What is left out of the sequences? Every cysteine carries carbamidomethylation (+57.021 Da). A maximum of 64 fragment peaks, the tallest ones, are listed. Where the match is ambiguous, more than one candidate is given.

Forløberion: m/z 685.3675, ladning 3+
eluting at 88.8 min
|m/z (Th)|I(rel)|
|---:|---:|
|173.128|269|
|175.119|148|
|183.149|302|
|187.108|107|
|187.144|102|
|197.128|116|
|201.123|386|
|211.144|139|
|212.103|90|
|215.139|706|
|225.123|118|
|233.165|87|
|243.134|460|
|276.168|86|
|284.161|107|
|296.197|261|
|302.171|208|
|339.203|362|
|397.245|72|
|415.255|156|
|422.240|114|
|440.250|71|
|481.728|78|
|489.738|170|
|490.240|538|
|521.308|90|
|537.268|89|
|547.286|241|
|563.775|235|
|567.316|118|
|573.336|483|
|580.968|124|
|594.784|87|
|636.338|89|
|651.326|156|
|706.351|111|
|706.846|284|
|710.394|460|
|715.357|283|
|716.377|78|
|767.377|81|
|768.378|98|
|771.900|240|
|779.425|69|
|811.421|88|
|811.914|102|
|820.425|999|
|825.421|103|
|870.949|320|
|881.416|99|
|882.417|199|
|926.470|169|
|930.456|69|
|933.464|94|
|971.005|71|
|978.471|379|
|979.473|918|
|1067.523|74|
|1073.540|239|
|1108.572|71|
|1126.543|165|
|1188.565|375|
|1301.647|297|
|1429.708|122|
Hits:
* ISITPLQLDFTDHPTVTR (prob. 99%)
Modified residues: none
Chemical formula: C92H148N24O29
Calculated monoisotopic mass: 2053.0844 Da
Precursor error: -1.8 ppm
Matched intensity: 65%
Neutral mass: 2053.081 Da
Order not fixed by the main ion series: P14-V16
Marked peaks:
mz,ion
175.12,y1
276.17,y2
573.34,y5
710.39,y6
825.42,y7
926.47,y8
1073.54,y9
537.27,y9²⁺
1188.57,y10
594.78,y10²⁺
1301.65,y11
651.33,y11²⁺
1429.71,y12
715.36,y12²⁺
771.90,y13²⁺
820.43,y14²⁺
870.95,y15²⁺
580.97,y15³⁺
971.01,y17²⁺
201.12,b2
415.26,b4
706.35,y12-H2O²⁺
706.85,y12-NH3²⁺
811.42,y14-H2O²⁺
811.91,y14-NH3²⁺
296.20,b3-H2O
397.25,b4-H2O
173.13,a2
183.15,int. PL-CO
187.14,int. IT-CO
197.13,int. IT-H2O
211.14,int. PL
215.14,int. IT
284.16,int. SIT-H2O
302.17,int. SIT
339.20,int. PLQ
440.25,int. TPLQ
567.32,int. PLQLD

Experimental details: The sample derives from Methylocystis hydrogenophila. Cell pellets lysed by sonication in 2% sodium deoxycholate with TCEP at 95 °C, alkylated with iodoacetamide, digested with LysC and trypsin, SDC removed with TFA, C18 desalted; label-free LC-MS/MS on Q Exactive. Proteins were subjected to digestion with trypsin. The instrument in this experiment was Q Exactive.